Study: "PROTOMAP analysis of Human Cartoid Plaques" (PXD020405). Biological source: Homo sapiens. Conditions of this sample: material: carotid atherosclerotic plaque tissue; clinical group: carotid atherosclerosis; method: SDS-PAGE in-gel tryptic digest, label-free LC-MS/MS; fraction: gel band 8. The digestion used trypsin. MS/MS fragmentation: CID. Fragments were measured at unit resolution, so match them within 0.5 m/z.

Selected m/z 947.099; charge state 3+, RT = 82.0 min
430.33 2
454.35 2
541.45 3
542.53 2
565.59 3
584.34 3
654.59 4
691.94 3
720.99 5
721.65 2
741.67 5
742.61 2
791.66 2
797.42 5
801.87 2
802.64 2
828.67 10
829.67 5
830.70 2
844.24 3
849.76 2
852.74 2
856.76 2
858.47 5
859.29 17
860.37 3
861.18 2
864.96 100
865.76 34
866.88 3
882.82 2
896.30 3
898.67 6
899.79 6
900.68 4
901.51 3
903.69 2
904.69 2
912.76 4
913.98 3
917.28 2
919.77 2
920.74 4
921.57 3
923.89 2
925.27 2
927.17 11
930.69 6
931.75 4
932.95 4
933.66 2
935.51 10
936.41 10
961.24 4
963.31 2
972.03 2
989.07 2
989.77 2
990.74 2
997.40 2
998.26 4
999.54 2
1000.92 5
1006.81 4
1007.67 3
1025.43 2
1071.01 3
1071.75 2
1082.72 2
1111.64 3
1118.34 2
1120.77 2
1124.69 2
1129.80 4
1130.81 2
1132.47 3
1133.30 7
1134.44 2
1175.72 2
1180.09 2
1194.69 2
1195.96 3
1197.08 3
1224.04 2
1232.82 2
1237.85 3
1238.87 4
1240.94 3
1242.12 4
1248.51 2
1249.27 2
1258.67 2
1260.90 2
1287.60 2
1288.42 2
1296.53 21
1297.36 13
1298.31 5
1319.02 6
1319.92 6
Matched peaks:
1296.53  y23++
828.67  y8
899.79  y9
829.67  y8 M+1
741.67  y7
1129.80  y11
900.68  y9 M+1
654.59  y6
541.45  y5
454.35  y4
1130.81  y11 M+1
742.61  y7 M+1
919.77  b8
542.53  y5 M+1
Proposed sequence: FTPTETNKAEQC[Carbamidomethyl]C[Propionamide]EETASSISLHGK [70%] / anything else [30%]